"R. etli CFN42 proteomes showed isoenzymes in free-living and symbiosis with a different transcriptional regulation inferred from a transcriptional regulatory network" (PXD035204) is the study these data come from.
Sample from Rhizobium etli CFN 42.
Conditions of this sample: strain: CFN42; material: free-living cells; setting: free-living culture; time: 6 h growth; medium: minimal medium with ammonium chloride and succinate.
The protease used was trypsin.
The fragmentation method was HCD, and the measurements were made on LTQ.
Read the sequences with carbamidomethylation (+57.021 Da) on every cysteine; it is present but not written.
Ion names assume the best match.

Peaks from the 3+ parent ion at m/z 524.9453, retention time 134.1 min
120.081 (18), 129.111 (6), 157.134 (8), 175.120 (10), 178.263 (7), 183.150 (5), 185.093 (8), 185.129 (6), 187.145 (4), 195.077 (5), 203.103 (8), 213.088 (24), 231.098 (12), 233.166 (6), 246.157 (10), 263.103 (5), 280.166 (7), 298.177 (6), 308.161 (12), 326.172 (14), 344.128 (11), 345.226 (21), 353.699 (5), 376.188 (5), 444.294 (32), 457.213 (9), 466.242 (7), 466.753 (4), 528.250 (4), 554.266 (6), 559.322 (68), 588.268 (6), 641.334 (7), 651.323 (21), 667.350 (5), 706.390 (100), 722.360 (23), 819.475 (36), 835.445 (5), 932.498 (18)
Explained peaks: 157.134 [a_2]; 175.120 [y_1]; 185.129 [b_2]; 466.242 [y_3]; 466.753 [y_8²⁺]; 528.250 [b_5]; 641.334 [b_6]; 651.323 [y_5]; 722.360 [y_6]; 835.445 [y_7]; 932.498 [y_8]
Candidates:
1. LAPDMLPLAGQYQR (prob. 0.99)
Calculated monoisotopic mass: 1571.8130 Da
Precursor mass error: +0.7 ppm
Explained intensity: 20%
Backbone bonds with an ion: 8 of 13
Taxon: Rhizobium etli
Observed mass: 1571.814 Da
Probable co-eluting peptide: ETIFDVVAR [z=2] - 231.098 [b_2]; 246.157 [y_2]; 345.226 [y_3]; 444.294 [y_4]; 559.322 [y_5]; 706.390 [y_6]; 819.475 [y_7]